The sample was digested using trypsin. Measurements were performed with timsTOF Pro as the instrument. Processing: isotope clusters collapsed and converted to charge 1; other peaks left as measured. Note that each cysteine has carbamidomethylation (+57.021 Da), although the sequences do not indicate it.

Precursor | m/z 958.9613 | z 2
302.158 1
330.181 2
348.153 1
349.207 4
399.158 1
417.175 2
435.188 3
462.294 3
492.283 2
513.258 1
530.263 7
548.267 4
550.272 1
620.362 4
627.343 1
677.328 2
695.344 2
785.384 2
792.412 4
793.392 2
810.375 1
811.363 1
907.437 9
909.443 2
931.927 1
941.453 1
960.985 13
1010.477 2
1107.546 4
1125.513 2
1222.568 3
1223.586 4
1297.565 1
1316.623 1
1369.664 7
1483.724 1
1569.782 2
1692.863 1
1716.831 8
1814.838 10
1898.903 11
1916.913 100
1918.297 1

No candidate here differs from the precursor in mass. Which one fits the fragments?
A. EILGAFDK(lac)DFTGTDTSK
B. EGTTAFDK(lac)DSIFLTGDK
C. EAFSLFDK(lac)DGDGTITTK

C, i.e. EAFSLFDK(lac)DGDGTITTK.

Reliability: 90%
Annotated peaks: 349.207 y3+; 462.294 y4+; 620.362 y6+; 792.412 y8+; 907.437 y9+; 1107.546 y10+; 1222.568 y11+; 1369.664 y12+; 1569.782 y14+; 785.384 y14++; 1716.831 y15+; 348.153 b3+; 435.188 b4+; 548.267 b5+; 695.344 b6+; 810.375 b7+; 1010.477 b8+; 1125.513 b9+; 1297.565 b11+; 417.175 b4-H2O+; 530.263 b5-H2O+; 677.328 b6-H2O+; 1916.913 prec+